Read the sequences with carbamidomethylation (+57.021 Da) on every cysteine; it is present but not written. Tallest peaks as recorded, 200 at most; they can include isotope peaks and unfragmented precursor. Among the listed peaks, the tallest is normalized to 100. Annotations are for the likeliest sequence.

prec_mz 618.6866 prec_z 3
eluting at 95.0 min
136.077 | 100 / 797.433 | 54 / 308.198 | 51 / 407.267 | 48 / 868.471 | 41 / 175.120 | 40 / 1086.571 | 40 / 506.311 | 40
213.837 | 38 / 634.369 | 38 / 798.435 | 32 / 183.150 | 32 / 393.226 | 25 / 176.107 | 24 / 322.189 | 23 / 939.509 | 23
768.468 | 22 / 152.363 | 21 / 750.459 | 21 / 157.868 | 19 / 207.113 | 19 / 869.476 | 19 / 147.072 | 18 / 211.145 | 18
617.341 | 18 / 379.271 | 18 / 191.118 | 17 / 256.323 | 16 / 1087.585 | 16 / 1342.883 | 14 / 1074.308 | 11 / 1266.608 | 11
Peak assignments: y1 +R 175.120; y2 +F 322.189; y3 +A 393.226; y4 +L 506.311; y5 +Q 634.369; y6 +Y 797.433; y7 +A 868.471; y8 +A 939.509; y9 +F 1086.571; b7 768.468; b7-H2O 750.459; LP-CO internal 183.150; LP internal 211.145; LPP internal 308.198; PPLV internal 407.267; immonium Y 136.077; y6 13C 798.435; y7 13C 869.476
Proposed sequence: FTLPPLVFAAYQLAFR, 99%
PTMs: none | Formula: C93H136N20O20 | Calculated mass: 1853.0240 Da | Error: +7.5 ppm | Matched intensity: 72% | Bonds covered: 9 of 15 | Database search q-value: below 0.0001 | From protein: Vacuolar protein sorting-associated protein 35 (VPS35, Q96QK1) | Protein positions: 527-542 | Species: Homo sapiens | Neutral mass: 1853.038 Da | Stretches of unproven order: F1-V7

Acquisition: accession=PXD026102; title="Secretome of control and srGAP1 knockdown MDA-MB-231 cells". Species of origin: Homo sapiens. The sample: strain: MDA-MB-231; material: conditioned medium (secretome); health: breast cancer; time: 48 h conditioning. Digest: trypsin. Data acquired on Q Exactive HF.